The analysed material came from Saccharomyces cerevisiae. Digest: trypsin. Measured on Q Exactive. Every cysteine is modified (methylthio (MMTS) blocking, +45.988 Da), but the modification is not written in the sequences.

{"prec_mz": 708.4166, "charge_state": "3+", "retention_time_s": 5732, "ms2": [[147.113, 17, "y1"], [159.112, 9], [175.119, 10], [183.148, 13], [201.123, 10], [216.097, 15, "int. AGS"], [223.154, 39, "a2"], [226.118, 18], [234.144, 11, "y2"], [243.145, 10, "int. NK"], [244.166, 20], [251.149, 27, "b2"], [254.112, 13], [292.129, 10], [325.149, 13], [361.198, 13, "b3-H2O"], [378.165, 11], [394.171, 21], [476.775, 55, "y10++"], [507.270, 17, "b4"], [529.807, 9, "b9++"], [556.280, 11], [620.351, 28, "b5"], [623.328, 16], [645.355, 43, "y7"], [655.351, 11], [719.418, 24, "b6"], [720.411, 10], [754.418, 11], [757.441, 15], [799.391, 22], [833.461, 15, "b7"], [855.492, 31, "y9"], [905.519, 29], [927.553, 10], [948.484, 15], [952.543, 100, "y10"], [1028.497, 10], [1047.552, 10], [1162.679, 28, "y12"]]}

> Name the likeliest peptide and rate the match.
HIQQIVNKPLPPLPVAGSSK [very strong, 99%]

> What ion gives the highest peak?
That's y10 at m/z 952.543, in other words the last 10 residues (PPLPVAGSSK), charge 1+.

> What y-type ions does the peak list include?
y1, y2, y7, y9, y10 and y12.

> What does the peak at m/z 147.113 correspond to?
The ion at m/z 147.113 is y1, corresponding to the last residue (K), charge 1+.